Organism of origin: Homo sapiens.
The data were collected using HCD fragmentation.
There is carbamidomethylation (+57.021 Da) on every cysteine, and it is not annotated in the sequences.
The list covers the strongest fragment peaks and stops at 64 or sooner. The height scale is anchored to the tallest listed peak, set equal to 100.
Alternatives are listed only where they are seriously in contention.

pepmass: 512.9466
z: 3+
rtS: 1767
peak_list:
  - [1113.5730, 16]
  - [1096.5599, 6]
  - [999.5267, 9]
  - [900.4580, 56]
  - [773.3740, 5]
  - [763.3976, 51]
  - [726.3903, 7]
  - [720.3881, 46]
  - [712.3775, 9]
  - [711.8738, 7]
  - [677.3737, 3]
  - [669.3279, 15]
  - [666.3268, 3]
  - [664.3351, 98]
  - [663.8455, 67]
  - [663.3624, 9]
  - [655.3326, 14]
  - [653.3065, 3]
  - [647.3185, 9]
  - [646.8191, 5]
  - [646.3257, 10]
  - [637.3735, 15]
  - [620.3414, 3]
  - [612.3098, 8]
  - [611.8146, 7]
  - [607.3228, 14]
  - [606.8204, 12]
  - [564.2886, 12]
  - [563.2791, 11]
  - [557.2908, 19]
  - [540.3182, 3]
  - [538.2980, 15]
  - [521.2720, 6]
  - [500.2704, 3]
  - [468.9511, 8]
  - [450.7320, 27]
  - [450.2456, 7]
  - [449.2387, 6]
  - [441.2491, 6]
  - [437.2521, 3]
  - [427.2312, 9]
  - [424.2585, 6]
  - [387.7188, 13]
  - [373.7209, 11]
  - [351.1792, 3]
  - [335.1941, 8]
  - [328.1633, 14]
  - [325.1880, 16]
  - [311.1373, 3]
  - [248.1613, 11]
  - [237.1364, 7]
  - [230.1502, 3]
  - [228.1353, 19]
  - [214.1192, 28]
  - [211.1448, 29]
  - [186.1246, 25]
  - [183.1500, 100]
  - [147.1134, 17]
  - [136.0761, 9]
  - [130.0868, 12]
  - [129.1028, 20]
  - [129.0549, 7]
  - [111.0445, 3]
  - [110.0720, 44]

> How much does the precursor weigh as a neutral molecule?
Neutral mass = 3 × (m/z − 1.00728) = 1535.818 Da.

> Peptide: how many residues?
It has 14 residues.

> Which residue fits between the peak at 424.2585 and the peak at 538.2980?
The step is 114.0395; asparagine (N) has residue mass 114.0429 and matches it.

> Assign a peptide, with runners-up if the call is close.
PLNVNVHVTNNSTK
Confidence: 0.99

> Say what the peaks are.
* 147.1134 = y(1)
* 248.1613 = y(2)
* 335.1941 = y(3)
* 449.2387 = y(4)
* 563.2791 = y(5)
* 664.3351 = y(6)
* 763.3976 = y(7)
* 900.4580 = y(8)
* 450.7320 = y(8) 2+
* 999.5267 = y(9)
* 500.2704 = y(9) 2+
* 1113.5730 = y(10)
* 557.2908 = y(10) 2+
* 606.8204 = y(11) 2+
* 663.8455 = y(12) 2+
* 720.3881 = y(13) 2+
* 211.1448 = b(2)
* 325.1880 = b(3)
* 424.2585 = b(4)
* 538.2980 = b(5)
* 637.3735 = b(6)
* 387.7188 = b(7) 2+
* 437.2521 = b(8) 2+
* 129.1028 = y(1)-H2O
* 130.0868 = y(1)-NH3
* 230.1502 = y(2)-H2O
* 646.3257 = y(6)-H2O
* 655.3326 = y(12)-NH3 2+
* 711.8738 = y(13)-NH3 2+
* 521.2720 = b(5)-NH3
* 620.3414 = b(6)-NH3
* 183.1500 = a(2)
* 186.1246 = NV-CO internal
* 214.1192 = NV internal
* 228.1353 = LN internal
* 237.1364 = VH internal
* 328.1633 = NVN internal
* 351.1792 = NVH internal
* 427.2312 = NVNV internal
* 441.2491 = LNVN internal
* 450.2456 = VNVH internal
* 110.0720 = imm H
* 607.3228 = y(11) 2+ iso1
* 712.3775 = y(13)-NH3 2+ iso1

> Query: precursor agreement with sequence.
Calculated m/z: 512.9425; error: +8.0 ppm.

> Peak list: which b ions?
b2, b3, b4, b5, b6, b7 and b8.

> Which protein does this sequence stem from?
Beta-arrestin-2 (ARRB2, P32121), residues 214 to 227.

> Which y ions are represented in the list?
y1, y2, y3, y4, y5, y6, y7, y8, y9, y10, y11, y12 and y13.